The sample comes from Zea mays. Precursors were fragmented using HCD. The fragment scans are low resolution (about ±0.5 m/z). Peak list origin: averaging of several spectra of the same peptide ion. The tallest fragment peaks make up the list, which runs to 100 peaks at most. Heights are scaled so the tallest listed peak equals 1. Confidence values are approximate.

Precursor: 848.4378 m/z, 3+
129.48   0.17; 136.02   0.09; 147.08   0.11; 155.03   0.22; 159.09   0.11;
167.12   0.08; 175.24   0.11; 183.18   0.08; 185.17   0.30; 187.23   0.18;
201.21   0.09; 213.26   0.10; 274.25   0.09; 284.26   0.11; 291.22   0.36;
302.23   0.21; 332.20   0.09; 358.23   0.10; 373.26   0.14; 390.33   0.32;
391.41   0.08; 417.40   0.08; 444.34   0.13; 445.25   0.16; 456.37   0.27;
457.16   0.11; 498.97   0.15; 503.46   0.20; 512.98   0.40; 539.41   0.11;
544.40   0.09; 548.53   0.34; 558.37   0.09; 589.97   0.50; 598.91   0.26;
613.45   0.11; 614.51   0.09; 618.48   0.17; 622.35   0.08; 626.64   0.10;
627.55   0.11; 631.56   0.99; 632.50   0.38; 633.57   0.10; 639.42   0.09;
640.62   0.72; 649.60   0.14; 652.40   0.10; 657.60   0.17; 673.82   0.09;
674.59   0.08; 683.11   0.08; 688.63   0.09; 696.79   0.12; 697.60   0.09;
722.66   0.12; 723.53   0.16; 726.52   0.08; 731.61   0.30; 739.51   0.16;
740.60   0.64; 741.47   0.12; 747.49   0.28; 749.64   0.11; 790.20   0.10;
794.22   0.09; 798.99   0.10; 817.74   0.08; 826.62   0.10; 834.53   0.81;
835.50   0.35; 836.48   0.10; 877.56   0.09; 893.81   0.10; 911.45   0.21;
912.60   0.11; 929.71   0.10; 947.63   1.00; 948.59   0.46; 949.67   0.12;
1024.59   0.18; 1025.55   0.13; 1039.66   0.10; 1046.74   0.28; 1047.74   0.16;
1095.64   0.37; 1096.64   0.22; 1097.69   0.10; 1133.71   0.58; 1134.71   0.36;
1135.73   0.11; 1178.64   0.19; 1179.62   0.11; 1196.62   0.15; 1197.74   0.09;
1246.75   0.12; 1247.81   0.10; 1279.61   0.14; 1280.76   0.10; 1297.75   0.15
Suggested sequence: PGFAATGHGDLATTLSVLSDELVGSK (99%)
Modified residues: none | Chemical formula: C111H179N29O39 | Calculated mass: 2542.2915 Da | Explained intensity: 60% | Bond coverage: 18 of 25 | Residues the ladder does not order: P1-F3, T6-H8, G9-D10, D20-E21, G24-S25
Matched peaks: y1 = 147.08, y3 = 291.22, y4 = 390.33, y5 = 503.46, y7 = 747.49, y8 = 834.53, y9 = 947.63, y10 = 1046.74, y11 = 1133.71, y12 = 1246.75, b3 = 302.23, b4 = 373.26, b5 = 444.34, b8 = 739.51, b10 = 911.45, b10++ = 456.37, b11 = 1024.59, b11++ = 512.98, b12 = 1095.64, b12++ = 548.53, b13 = 1196.62, b13++ = 598.91, b14 = 1297.75, b14++ = 649.60, b16++ = 749.64, b17++ = 798.99, b3-H2O = 284.26, b13-H2O = 1178.64, b13-H2O++ = 589.97, b14-H2O++ = 640.62, b16-H2O++ = 740.60, a3 or y3-NH3 = 274.25, y4 M+1 = 391.41, y8 M+1 = 835.50, b10 M+1 = 912.60, y9 M+1 = 948.59, b11 M+1 = 1025.55, y10 M+1 = 1047.74, b12 M+1 = 1096.64, y11 M+1 = 1134.71, b13-H2O M+1 = 1179.62, b13 M+1 = 1197.74, y12 M+1 = 1247.81